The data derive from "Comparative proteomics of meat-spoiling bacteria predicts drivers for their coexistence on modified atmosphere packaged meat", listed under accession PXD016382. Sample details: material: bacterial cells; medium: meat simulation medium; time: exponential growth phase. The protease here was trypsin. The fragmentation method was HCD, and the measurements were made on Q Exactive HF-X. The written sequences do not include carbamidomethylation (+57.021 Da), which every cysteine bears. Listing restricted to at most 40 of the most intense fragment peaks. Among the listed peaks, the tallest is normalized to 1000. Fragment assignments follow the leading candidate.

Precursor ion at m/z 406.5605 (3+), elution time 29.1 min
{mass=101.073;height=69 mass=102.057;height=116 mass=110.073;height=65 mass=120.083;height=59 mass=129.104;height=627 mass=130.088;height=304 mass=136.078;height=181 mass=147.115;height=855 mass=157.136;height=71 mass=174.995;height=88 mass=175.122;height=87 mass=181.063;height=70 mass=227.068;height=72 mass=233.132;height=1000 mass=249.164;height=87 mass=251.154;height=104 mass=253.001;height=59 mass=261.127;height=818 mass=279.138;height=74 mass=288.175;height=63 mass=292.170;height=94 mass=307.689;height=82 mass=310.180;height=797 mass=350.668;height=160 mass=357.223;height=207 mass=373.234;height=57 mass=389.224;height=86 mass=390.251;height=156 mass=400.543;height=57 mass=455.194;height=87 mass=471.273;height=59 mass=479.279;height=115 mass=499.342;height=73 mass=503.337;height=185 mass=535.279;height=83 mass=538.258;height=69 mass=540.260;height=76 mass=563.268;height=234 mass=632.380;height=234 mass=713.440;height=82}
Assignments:
a1: 101.073
Imm-E: 102.057
y1-H2O: 129.104
y1-NH3: 130.088
y1: 147.115
b2-NH3: 227.068
y5-H2O^2: 307.689
y6^2: 373.234
y3: 390.251
b4-H2O: 455.194
y8-NH3^2: 479.279
y4: 503.337
y5: 632.380
Best match: QDQTLEISRK
Match confidence: firm, 99%
Calculated monoisotopic mass: 1216.6412 Da; Precursor error: +15.2 ppm; Intensity explained: 38%; Cleavages seen: 5 of 9; Taxon: Carnobacterium maltaromaticum